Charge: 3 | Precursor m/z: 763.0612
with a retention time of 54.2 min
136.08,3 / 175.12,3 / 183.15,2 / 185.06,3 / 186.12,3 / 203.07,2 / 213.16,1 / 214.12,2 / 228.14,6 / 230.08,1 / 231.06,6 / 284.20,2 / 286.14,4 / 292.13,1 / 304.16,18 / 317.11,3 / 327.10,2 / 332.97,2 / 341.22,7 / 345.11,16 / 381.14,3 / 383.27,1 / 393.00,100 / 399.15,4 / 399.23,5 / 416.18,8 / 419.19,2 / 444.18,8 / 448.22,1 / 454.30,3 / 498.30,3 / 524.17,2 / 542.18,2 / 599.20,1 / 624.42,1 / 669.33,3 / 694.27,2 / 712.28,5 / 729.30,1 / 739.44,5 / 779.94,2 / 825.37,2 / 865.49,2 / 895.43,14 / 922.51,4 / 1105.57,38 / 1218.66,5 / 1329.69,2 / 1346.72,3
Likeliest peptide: DDNVDGLLVQLPLPEHIDER
Conf.: 99%
Alternative assignments: none in contention
Modifications: none
Molecular formula: C99H159N27O35
Monoisotopic mass: 2286.1492 Da
From protein: Bifunctional methylenetetrahydrofolate dehydrogenase/cyclohydrolase, mitochondrial (MTHFD2, P13995)
Residues: 123-142
Protein's organism: Homo sapiens
Explained peaks:
- 1105.57: y9+
- 304.16: y2+
- 345.11: b3+
- 895.43: y7+
- 444.18: b4+
- 416.18: a4+
- 341.22: int(LVQ)
- 228.14: int(VQ)
- 231.06: b2+
- 1218.66: y10+
- 399.23: int(DGLL)
- 712.28: b7-NH3+
- 922.51: y16++
- 286.14: int(DGL)
- 186.12: int(NV-CO)
- 1346.72: y11+
- 317.11: a3+
- 669.33: y5+
- 454.30: int(LLVQ)
- 175.12: y1+
- 327.10: b3-H2O+
- 203.07: a2+
- 214.12: int(NV)
- 825.37: b8-NH3+
- 1329.69: y11-NH3+
- 779.94: y13++
- 542.18: b5-NH3+
- 284.20: int(GLL)
- 419.19: y3+
- 230.08: int(DN)
- 383.27: int(GLLV)
- 448.22: y7++
- 213.16: int(LV)
- 599.20: b6-NH3+
- 729.30: b7+

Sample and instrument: The sample was taken from Homo sapiens. Fragmentation method: HCD.